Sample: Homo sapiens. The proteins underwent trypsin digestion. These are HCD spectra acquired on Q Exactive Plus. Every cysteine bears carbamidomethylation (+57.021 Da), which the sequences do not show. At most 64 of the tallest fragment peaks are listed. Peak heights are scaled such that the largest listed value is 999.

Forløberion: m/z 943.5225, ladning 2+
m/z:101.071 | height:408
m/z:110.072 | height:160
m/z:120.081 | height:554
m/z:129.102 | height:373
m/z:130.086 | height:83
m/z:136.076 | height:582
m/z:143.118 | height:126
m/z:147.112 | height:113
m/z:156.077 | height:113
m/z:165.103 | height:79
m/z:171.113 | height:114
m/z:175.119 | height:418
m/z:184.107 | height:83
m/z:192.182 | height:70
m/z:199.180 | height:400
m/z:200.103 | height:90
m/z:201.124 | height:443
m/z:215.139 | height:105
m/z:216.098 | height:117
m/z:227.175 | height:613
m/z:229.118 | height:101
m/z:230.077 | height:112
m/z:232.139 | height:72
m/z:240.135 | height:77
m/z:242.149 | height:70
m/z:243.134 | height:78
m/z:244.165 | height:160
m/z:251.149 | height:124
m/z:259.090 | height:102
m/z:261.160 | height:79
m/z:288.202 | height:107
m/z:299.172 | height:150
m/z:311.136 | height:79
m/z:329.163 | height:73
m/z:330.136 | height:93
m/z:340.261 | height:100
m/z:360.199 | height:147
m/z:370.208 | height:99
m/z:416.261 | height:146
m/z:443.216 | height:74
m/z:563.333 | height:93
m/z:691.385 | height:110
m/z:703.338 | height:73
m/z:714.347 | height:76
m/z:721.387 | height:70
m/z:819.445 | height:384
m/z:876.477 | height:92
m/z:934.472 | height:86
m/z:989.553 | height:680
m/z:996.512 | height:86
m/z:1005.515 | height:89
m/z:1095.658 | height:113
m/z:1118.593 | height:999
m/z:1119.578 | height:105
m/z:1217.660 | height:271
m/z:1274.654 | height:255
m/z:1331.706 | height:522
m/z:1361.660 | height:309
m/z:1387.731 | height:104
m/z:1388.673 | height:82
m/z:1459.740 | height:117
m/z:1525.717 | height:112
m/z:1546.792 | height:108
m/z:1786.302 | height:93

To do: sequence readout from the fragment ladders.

Precursor at m/z 943.5225 and 2+, hence neutral mass 1885.030 Da.

Reading the y ions from the C-terminus, with water plus a proton (19.018) as the start:
y1 175.119: +156.101 = R
y2 288.202: +113.083 = L/I
y3 416.261: +128.059 = Q
y4 563.333: +147.072 = F
y5 691.385: +128.052 = Q
y6 819.445: +128.060 = Q
y8 989.553: +170.108 = tentatively A + V, or G + L/I, order unknown
y9 1118.593: +129.040 = E
y10 1217.660: +99.067 = V
y11 1331.706: +114.046 = N
y13 1546.792: +215.086 = tentatively N + T, or Q + S, order unknown
Delta (MH+ - last y): 339.25 = residues left unassigned

b series read N-terminus first; origin at a proton (1.007):
b2 227.175: +226.168 = tentatively L/I + L/I
b3 340.261: +113.086 = L/I

From these steps alone: [226.168 Da]L[215.086 Da]NVE[170.108 Da]QQFQLR. Each L may be isoleucine.

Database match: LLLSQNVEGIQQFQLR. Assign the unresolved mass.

LL accounts for the 226.168 gap (calc. 226.168).
SQ accounts for the 215.086 gap (calc. 215.091).
GI accounts for the 170.108 gap (calc. 170.106).
Total: 1885.042 Da calculated, 1885.030 Da from the precursor.

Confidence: 0.90
Identified fragments:
| m/z | ion |
|---|---|
| 1118.593 | y9 |
| 989.553 | y8 |
| 227.175 | b2 |
| 120.081 | imm F |
| 1331.706 | y11 |
| 201.124 | int. LS |
| 175.119 | y1 |
| 101.071 | imm Q |
| 199.180 | a2 |
| 819.445 | y6 |
| 1217.660 | y10 |
| 299.172 | int. GIQ |
| 416.261 | y3 |
| 143.118 | int. GI-CO |
| 216.098 | int. SQ |
| 171.113 | int. GI |
| 691.385 | y5 |
| 1546.792 | y13 |
| 288.202 | y2 |
| 229.118 | int. VE |
| 340.261 | b3 |
| 370.208 | int. IQQ |
| 563.333 | y4 |
| 242.149 | int. IQ |
| 721.387 | y12-H2O^2 |